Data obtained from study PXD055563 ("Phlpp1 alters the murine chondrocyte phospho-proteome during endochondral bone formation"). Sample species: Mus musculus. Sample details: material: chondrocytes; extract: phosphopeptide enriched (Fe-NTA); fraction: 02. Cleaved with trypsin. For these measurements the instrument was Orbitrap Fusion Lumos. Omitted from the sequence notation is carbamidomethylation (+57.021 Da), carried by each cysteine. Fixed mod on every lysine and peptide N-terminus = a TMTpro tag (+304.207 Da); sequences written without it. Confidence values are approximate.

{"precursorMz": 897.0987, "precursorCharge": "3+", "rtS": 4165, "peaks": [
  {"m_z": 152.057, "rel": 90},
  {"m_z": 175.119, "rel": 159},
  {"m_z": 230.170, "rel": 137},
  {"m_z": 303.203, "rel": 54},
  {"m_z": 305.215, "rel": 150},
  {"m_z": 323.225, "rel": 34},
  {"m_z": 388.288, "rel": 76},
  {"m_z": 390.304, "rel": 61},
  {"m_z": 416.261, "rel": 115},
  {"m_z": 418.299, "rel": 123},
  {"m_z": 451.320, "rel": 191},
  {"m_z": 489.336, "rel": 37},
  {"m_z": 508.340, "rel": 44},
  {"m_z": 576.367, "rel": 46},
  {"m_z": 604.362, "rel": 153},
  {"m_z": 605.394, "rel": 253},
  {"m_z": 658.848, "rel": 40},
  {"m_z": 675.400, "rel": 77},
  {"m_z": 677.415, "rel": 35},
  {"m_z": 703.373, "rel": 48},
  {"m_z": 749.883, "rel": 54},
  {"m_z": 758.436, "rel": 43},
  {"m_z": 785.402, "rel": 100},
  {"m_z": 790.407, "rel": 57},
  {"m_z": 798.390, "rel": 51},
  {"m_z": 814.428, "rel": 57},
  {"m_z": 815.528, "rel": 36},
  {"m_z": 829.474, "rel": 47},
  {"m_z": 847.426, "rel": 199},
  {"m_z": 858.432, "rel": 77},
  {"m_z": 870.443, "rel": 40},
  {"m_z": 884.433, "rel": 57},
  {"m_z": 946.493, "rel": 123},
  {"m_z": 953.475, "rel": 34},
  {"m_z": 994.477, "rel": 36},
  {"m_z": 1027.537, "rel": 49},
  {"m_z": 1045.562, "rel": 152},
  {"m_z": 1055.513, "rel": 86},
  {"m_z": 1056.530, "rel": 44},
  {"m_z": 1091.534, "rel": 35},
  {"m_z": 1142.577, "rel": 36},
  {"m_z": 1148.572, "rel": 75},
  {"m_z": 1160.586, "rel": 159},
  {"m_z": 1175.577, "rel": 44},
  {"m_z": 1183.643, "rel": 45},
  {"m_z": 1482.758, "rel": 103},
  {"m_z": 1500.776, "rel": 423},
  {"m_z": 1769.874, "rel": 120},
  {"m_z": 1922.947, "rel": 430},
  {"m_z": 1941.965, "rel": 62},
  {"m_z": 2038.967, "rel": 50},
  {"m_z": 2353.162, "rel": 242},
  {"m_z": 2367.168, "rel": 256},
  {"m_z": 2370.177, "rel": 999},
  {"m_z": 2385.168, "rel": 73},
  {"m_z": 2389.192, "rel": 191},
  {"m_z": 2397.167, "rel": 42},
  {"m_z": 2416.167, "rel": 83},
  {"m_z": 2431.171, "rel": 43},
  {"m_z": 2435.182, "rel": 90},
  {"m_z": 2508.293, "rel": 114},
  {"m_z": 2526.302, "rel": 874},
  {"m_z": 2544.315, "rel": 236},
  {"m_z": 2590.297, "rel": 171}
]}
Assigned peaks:
y1 +R	175.12
y3 +LQ	416.26
y6 +GTE	703.37
y7 +S	790.41
y8 +G	847.43
y9 +V	946.49
y10 +V	1045.56
y11 +D	1160.59
y12 2+ +R	658.85
y14 +PS	1500.78
b1 +L	418.30
b2 +A	489.34
b3 +D	604.36
b4 +A	675.40
y11-H2O	1142.58
y14-H2O	1482.76
y15-H3PO4 2+	785.40
y17-H3PO4	1769.87
y19-H3PO4 2+	994.48
b5-CH4SO	758.44
b6-CH4SO	829.47
b8-H3PO4	1091.53
a1	390.30
a3	576.37
whole tag	305.22
First choice: LADAM[+15.9949]AES[+79.9663]PSRDVVGSGTELQR (95%)
Mods: oxidation on M5 and phosphorylation on S8; Chemical formula: C101[13C]7H183N30[15N]2O43PS; Precursor error: -0.3 ppm; Intensity explained: 32%; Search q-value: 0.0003; From protein: BCAS3 microtubule associated cell migration factor (Bcas3, Q8CCN5); Protein positions: 862-883; Precursor neutral mass: 2688.274 Da; Order not fixed by the main ion series: M5-S8, P9-S10, G17-E19, L20-Q21